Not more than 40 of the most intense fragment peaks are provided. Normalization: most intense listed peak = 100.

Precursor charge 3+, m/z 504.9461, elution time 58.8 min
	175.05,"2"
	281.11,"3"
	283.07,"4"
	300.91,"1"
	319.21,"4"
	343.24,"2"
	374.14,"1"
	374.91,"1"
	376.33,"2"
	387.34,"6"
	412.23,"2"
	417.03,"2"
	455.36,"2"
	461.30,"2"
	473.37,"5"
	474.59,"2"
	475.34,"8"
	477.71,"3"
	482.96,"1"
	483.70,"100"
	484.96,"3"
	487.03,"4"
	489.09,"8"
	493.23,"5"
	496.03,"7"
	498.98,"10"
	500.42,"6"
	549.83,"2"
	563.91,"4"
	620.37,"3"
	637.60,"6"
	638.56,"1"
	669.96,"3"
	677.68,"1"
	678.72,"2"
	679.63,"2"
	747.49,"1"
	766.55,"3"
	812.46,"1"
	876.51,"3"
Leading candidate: (tmt)-IC(cam)PM(ox)EHILVR
Confidence: 99%
Could also be: none found
Calculated mass: 1511.8155 Da | Precursor mass error: +0.6 ppm | Backbone bonds with an ion: 6 of 9 | Taxon: Homo sapiens | Order not shown by the fragments: C2-M4, L8-V9
Peak labels: 319.21 (y5++), 343.24 (b1), 387.34 (y3), 475.34 (a2), 500.42 (y4), 563.91 (b7++), 637.60 (y5), 638.56 (y5 isotope), 669.96 (b9++), 747.49 (b4), 766.55 (y6), 876.51 (b5)

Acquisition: The sample was taken from Homo sapiens. Experimental condition: run type: fraction series; strain: Jurkat; material: cells; health: T-cell acute lymphoblastic leukemia cell line; time: 4 hours; tmt channels: vehicle (DMSO) x3, ALV1 1 µM, ALV2 1 µM; fraction: 18. The digesting enzyme was trypsin. The instrument in this experiment was Orbitrap Fusion Lumos; ions were fragmented by CID. Fragment tolerance: 0.5 m/z.